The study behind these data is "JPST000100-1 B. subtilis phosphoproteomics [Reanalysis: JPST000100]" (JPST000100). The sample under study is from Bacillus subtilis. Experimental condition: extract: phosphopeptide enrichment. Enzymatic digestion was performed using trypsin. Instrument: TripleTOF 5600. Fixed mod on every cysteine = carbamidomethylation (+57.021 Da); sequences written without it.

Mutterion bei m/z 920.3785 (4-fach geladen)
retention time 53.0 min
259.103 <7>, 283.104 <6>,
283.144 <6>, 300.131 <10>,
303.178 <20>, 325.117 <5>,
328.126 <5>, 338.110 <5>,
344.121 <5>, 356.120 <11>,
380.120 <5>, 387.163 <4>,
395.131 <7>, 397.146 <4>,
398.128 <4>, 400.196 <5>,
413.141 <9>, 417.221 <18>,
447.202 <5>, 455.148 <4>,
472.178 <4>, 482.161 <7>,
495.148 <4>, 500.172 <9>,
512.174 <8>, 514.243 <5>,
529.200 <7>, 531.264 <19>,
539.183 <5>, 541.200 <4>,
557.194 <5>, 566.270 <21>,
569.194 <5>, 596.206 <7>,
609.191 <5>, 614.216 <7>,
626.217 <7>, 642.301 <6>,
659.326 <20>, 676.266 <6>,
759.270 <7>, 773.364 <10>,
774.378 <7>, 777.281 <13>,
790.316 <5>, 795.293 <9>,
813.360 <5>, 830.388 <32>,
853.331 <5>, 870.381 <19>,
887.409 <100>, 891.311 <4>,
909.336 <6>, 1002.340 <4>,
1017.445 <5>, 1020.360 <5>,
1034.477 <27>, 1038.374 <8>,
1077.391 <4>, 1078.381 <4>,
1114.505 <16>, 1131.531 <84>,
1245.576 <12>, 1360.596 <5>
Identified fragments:
303.178,y2 +QR
417.221,y3 +N
531.264,y4 +N
659.326,y5 +Q
773.364,y6 +N
830.388,y7 +G
887.409,y8 +G
1034.477,y9 +F
1131.531,y10 +P
566.270,y10^2+
1245.576,y11 +N
1360.596,y12 +D
795.293,b10
909.336,b11 +N
1038.374,b12 +E
400.196,y3-NH3
514.243,y4-NH3
642.301,y5-NH3
813.360,y7-NH3
870.381,y8-NH3
1017.445,y9-NH3
1114.505,y10-NH3
356.120,b5-H2O
413.141,b6-H2O
500.172,b7-H2O
557.194,b8-H2O
614.216,b9-H2O
777.281,b10-H2O
1020.360,b12-H2O
1077.391,b13-H2O
1078.381,b13-NH3
259.103,int. GNS
300.131,int. GQN
344.121,int. NDN
472.178,int. QNDN
Proposed peptide: N[Deamidated]GGGSGSGGYNEGNSGGGQYFGGGQNDNPFGGNQNNQR, 85% / something unlisted, 15%
Modified residues: deamidation on N1 | Chemical formula: C147H208N52O61 | Monoisotopic mass: 3677.4772 Da | Precursor error: +2.1 ppm | Share of listed intensity explained: 78% | Source protein: Single-stranded DNA-binding protein A (ssbA, P37455) | Location: 107-144 | Taxon: Bacillus subtilis | Observed mass: 3677.485 Da